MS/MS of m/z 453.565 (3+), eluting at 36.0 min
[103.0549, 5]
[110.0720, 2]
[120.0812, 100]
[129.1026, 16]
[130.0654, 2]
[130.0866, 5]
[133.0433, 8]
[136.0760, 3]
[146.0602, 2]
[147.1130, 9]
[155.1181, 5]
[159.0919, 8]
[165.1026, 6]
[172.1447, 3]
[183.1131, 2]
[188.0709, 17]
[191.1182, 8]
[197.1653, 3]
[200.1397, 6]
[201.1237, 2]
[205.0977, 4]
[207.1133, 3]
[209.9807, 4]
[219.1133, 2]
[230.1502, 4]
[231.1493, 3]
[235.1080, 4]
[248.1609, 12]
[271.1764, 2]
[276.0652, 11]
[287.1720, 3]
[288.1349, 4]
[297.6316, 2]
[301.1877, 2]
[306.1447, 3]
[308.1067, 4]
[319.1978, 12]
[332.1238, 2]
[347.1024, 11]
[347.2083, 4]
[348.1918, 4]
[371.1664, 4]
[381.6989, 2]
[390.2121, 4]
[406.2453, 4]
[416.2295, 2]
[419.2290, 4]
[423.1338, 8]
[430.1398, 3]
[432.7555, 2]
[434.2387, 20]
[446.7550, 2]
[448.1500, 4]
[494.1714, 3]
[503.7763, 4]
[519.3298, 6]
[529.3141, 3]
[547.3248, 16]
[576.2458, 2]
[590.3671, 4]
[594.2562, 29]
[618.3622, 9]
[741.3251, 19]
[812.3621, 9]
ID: KASFLAFC(+57.02)DATK (99%)
Mods: carbamidomethylation on C8; Bonds covered: 9 of 11; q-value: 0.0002; Neutral mass: 1357.673 Da; Order taken from the database: K1-A2, C8-D9
Peaks accounted for: 120.0812 is Imm-F, 129.1026 is y1-H2O, 130.0866 is y1-NH3, 133.0433 is Imm-C(cam), 147.1130 is y1, 172.1447 is a2, 183.1131 is b2-NH3, 191.1182 is int AF-CO, 200.1397 is b2, 207.1133 is int SF-CO, 219.1133 is int AF, 230.1502 is y2-H2O, 235.1080 is int SF, 248.1609 is y2, 276.0652 is int C(+57.02)D, 287.1720 is b3, 288.1349 is int ASF-H2O, 297.6316 is y5++, 301.1877 is y3-H2O, 306.1447 is int ASF, 308.1067 is int FC(+57.02), 319.1978 is y3, 347.1024 is int C(+57.02)DA, 348.1918 is int SFL, 371.1664 is y6++, 406.2453 is a4, 416.2295 is b4-H2O, 419.2290 is int ASFL, 423.1338 is int FC(+57.02)D, 434.2387 is b4, 448.1500 is int C(+57.02)DAT, 494.1714 is int AFC(+57.02)D, 519.3298 is a5, 529.3141 is b5-H2O, 547.3248 is b5, 576.2458 is y5-H2O, 590.3671 is a6, 594.2562 is y5, 618.3622 is b6, 741.3251 is y6, 812.3621 is y7

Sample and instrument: The sample material stems from Macrostomum lignano. Sample details: strain: DV1; material: tail tissue; extract: deglycosylated. Cleavage enzyme: Lys-N. Data were collected with HCD fragmentation on Q Exactive.